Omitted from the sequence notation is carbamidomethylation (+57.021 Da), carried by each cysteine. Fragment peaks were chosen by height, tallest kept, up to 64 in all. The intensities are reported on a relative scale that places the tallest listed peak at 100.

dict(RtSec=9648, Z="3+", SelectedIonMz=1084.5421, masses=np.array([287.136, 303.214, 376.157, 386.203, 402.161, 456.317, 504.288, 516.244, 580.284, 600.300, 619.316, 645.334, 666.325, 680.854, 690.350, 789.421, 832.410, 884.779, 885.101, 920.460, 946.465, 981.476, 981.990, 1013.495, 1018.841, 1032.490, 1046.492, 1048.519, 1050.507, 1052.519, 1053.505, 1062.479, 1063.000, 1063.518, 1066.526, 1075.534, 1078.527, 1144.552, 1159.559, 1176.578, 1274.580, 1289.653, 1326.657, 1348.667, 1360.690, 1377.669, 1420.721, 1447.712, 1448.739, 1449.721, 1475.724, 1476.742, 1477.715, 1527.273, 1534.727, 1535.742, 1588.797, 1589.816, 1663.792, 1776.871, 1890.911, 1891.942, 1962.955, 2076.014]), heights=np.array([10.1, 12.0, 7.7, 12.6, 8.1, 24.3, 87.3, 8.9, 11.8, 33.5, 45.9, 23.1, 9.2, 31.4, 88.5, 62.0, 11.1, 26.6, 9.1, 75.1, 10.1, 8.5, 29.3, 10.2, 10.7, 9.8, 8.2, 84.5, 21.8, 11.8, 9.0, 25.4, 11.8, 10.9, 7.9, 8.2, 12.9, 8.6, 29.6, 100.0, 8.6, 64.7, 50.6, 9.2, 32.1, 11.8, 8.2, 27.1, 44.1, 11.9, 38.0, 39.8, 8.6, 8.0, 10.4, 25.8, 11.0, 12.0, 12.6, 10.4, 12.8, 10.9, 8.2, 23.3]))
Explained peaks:
  303.214 y2
  504.288 y4
  619.316 y5
  690.350 y6
  789.421 y7
  920.460 y8
  1048.519 y9
  1360.690 y12
  680.854 y12++
  1475.724 y13
  1588.797 y14
  1326.657 y24++
  600.300 b6
  1013.495 b10
  1176.578 b11
  1289.653 b12
  645.334 b12++
  1447.712 b14
  1534.727 b15
  1663.792 b16
  832.410 b16++
  1776.871 b17
  946.465 b18++
  1962.955 b19
  981.990 b19++
  2076.014 b20
  386.203 y7-H2O++
  516.244 y9-NH3++
  1159.559 b11-NH3
  580.284 b11-NH3++
  1078.527 prec-H2O+++
  287.136 SQA internal
  402.161 SQAD internal
Match: VVSQADARGEYLSASQ[Deamidated]LDALQQMVADSNKR (fairly confident, 85%)
PTMs: deamidation on Q16
Formula: C135H223N41O50S
Mass error: +4.8 ppm
Intensity explained: 71%
Stretches of unproven order: V1-D6, A7-E10, S13-A14, S27-N28, K29-R30

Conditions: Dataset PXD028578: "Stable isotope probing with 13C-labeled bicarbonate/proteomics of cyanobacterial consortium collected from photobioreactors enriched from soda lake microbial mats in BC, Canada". The protease used was trypsin. Fragment spectra were generated by HCD and measured on Q Exactive.